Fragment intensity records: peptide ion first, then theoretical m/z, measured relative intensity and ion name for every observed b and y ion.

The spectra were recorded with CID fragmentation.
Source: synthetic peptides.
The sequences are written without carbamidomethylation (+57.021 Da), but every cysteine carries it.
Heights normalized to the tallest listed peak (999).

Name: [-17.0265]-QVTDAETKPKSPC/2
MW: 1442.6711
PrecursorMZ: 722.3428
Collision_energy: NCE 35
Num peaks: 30
211.108 30 b2
276.101 300 y2
312.155 90 b3
358.692 80 y6^2
363.133 250 y3
409.215 260 y7^2
427.182 769 b4
428.706 30 b8^2
473.737 20 y8^2
491.228 80 y4
498.219 589 b5
509.255 659 y9^2
541.280 20 b10^2
566.769 150 y10^2
588.281 519 y5
617.293 300 y11^2
627.262 529 b6
633.322 70 b12^2
666.827 10 y12^2
716.376 20 y6
728.310 70 b7
817.424 999 y7
856.405 30 b8
946.466 290 y8
953.457 20 b9
1017.503 100 y9
1081.552 180 b10
1132.530 210 y10
1168.584 200 b11
1233.578 10 y11

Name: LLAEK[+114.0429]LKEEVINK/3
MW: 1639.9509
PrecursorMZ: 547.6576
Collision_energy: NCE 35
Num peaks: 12
227.175 50 b2
430.248 10 y7^2
455.790 30 b7^2
520.311 20 b8^2
602.351 10 y5
607.859 20 y9^2
634.366 10 b10^2
672.380 40 y10^2
707.899 999 y11^2
731.393 40 y6
764.441 70 y12^2
782.477 20 b6

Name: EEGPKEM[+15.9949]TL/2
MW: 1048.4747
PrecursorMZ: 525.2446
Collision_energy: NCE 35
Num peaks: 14
233.150 360 y2
259.092 240 b2
316.114 80 b3
367.691 120 y6^2
380.185 80 y3
396.202 440 y7^2
459.697 999 b8^2
460.723 799 y8^2
509.228 280 y4
670.304 80 b6
734.375 160 y6
791.397 480 y7
817.340 320 b7
918.387 240 b8

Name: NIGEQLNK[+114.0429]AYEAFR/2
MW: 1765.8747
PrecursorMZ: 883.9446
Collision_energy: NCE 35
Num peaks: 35
285.156 20 b3
322.187 100 y2
393.224 240 y3
414.198 50 b4
499.756 40 y7^2
506.265 10 b8^2
522.267 400 y4
541.783 70 b9^2
542.257 70 b5
556.778 20 y8^2
613.320 50 y9^2
623.315 40 b10^2
655.341 130 b6
677.349 40 y10^2
685.330 529 y5
687.836 40 b11^2
723.355 30 b12^2
741.870 70 y11^2
756.367 609 y6
769.384 110 b7
770.381 999 y12^2
796.889 20 b13^2
826.923 939 y13^2
998.505 270 y7
1011.522 200 b8
1082.559 170 b9
1112.548 569 y8
1225.632 320 y9
1245.622 160 b10
1353.691 170 y10
1374.665 100 b11
1445.702 70 b12
1482.734 30 y11
1539.755 130 y12
1592.770 100 b13

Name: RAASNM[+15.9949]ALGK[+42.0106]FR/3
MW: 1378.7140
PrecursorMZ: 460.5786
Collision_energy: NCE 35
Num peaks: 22
175.119 30 y1
275.161 50 y4^2
322.187 90 y2
324.150 400 b6^2
331.703 180 y5^2
359.669 509 b7^2
367.221 50 y6^2
386.215 10 b4
416.211 789 b8^2
440.739 60 y7^2
444.721 200 b9^2
492.293 60 y3
500.258 50 b5
529.774 120 b10^2
549.314 999 y4
576.795 10 y10^2
603.308 60 b11^2
647.293 80 b6
662.398 320 y5
718.330 210 b7
733.436 110 y6
831.414 20 b8

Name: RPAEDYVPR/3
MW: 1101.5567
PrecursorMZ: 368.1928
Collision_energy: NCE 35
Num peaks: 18
136.589 80 y2^2
175.119 70 y1
186.124 40 y3^2
227.624 50 b4^2
254.161 170 b2
267.655 150 y4^2
272.172 729 y2
285.138 100 b5^2
325.198 250 b3
389.690 10 y6^2
416.203 999 b7^2
425.209 380 y7^2
454.241 120 b4
534.303 110 y4
569.268 150 b5
649.330 70 y5
732.331 150 b6
831.400 10 b7

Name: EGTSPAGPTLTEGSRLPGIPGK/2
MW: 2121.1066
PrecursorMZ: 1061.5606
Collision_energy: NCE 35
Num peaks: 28
301.187 166 y3
568.345 333 y6
681.429 111 y7
790.444 278 y16^2
837.531 111 y8
854.929 83 b18^2
874.489 999 y18^2
911.447 333 b10
918.005 28 y19^2
924.562 55 y9
959.997 28 b20^2
968.529 28 y20^2
981.584 333 y10
988.508 139 b21^2
997.039 83 y21^2
1012.495 83 b11
1110.627 111 y11
1141.537 28 b12
1211.674 222 y12
1324.758 55 y13
1425.806 55 y14
1441.692 83 b15
1522.859 139 y15
1554.776 250 b16
1579.880 111 y16
1651.829 83 b17
1747.970 28 y18
1821.934 278 b19

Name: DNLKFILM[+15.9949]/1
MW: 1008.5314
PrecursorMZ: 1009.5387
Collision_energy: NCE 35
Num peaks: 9
343.161 80 b3
471.256 110 b4
539.290 90 y4
618.325 320 b5
667.385 110 y5
731.409 769 b6
780.469 90 y6
844.493 999 b7
894.512 210 y7

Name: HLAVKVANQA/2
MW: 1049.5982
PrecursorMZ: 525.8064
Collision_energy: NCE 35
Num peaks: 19
218.114 20 y2
251.150 569 b2
322.187 90 b3
332.156 30 y3
360.232 20 b7^2
403.194 20 y4
417.253 50 b8^2
421.256 160 b4
457.277 20 y9^2
481.283 230 b9^2
502.262 50 y5
549.351 20 b5
630.357 140 y6
648.419 40 b6
719.456 90 b7
729.425 190 y7
800.462 999 y8
833.499 110 b8
913.547 140 y9

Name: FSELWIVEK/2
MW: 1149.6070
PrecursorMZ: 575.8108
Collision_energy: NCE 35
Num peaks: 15
235.108 270 b2
276.155 130 y2
364.150 220 b3
375.224 320 y3
458.761 90 y7^2
477.234 360 b4
488.308 420 y4
663.314 180 b5
674.387 999 y5
776.398 160 b6
787.471 559 y6
875.466 150 b7
916.514 839 y7
1003.546 220 y8
1004.509 240 b8

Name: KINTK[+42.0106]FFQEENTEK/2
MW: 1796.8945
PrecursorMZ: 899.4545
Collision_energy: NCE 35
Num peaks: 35
276.155 30 y2
356.229 20 b3
377.203 70 y3
439.199 70 y7^2
457.277 70 b4
491.246 180 y4
512.733 10 y8^2
586.267 10 y9^2
589.814 10 b9^2
620.289 180 y5
627.382 150 b5
654.335 10 b10^2
671.320 40 y10^2
711.357 40 b11^2
721.844 40 y11^2
749.331 300 y6
761.880 60 b12^2
774.451 310 b6
778.865 40 y12^2
826.402 140 b13^2
835.407 150 y13^2
877.390 330 y7
921.519 170 b7
1024.458 679 y8
1049.578 210 b8
1171.527 999 y9
1178.620 240 b9
1307.663 310 b10
1341.632 260 y10
1421.706 130 b11
1442.680 230 y11
1522.754 90 b12
1556.723 330 y12
1651.796 190 b13
1669.807 110 y13